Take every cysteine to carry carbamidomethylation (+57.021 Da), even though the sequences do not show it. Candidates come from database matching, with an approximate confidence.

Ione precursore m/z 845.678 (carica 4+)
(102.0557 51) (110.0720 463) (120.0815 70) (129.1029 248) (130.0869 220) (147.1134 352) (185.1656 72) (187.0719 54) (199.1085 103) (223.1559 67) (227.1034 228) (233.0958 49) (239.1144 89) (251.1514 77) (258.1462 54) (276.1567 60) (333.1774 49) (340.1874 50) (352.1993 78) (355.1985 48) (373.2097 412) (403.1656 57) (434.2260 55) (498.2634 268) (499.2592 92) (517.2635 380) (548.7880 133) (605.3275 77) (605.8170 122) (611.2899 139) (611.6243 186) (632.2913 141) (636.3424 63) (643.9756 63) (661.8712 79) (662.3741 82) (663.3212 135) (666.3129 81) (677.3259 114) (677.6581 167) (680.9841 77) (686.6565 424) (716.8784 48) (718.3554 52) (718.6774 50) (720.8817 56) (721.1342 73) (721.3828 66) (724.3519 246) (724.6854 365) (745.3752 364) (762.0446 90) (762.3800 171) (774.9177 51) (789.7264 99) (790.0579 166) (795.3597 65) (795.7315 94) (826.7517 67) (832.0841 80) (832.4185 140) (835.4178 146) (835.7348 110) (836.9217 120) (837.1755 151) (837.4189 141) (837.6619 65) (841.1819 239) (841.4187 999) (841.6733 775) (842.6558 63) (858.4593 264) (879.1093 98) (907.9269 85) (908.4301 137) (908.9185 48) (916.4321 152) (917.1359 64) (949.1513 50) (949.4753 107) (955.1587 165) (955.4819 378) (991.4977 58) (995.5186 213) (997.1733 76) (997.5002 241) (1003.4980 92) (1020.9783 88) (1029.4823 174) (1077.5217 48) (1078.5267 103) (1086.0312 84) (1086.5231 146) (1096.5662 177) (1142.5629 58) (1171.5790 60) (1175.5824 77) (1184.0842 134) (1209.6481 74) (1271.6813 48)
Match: [Acetyl]-MNPDLRRERDSASFNPELLTHILDGSPEK (confidence 0.99)
Formula: C144H231N43O49S; Calculated monoisotopic mass: 3378.6627 Da; Intensity explained: 62%; Cleavages seen: 14 of 28; Protein: Peroxisomal acyl-coenzyme A oxidase 1 (ACOX1, Q15067); Protein's organism: Homo sapiens; Order not fixed by the main ion series: M1-R9, S11-N15, P16-E17, G25-S26
Peak labels:
* 102.0557 = Imm-E
* 110.0720 = Imm-H
* 120.0815 = Imm-F
* 129.1029 = y1-H2O
* 130.0869 = y1-NH3
* 147.1134 = y1
* 199.1085 = internal-PE-CO
* 223.1559 = internal-HI-CO
* 227.1034 = internal-PE
* 239.1144 = internal-TH
* 251.1514 = internal-HI
* 258.1462 = y2-H2O
* 276.1567 = y2
* 340.1874 = internal-PEL
* 352.1993 = internal-LTH
* 355.1985 = y3-H2O
* 373.2097 = y3
* 498.2634 = y9++
* 517.2635 = y5
* 548.7880 = y10++
* 605.3275 = y11++
* 605.8170 = b9++
* 611.2899 = b15+++
* 611.6243 = b15+++ 13C
* 632.2913 = y6
* 661.8712 = y12++
* 662.3741 = y12++ 13C
* 663.3212 = b10++
* 686.6565 = b17+++
* 724.3519 = b18+++
* 724.6854 = b18+++ 13C
* 745.3752 = y7
* 762.0446 = b19+++
* 762.3800 = b19+++ 13C
* 774.9177 = y14++
* 795.7315 = b20+++
* 841.4187 = b21+++
* 858.4593 = y8
* 879.1093 = b22+++
* 907.9269 = b15-NH3++
* 908.4301 = b15-NH3++ 13C
* 916.4321 = b15++
* 995.5186 = y9
* 1029.4823 = b17++
* 1078.5267 = b28+++
* 1086.0312 = b18++
* 1096.5662 = y10
* 1142.5629 = b19++
* 1184.0842 = b20-H2O++
* 1209.6481 = y11

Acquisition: Organism of origin: Homo sapiens. The proteins had been digested by trypsin. The data were collected using HCD fragmentation.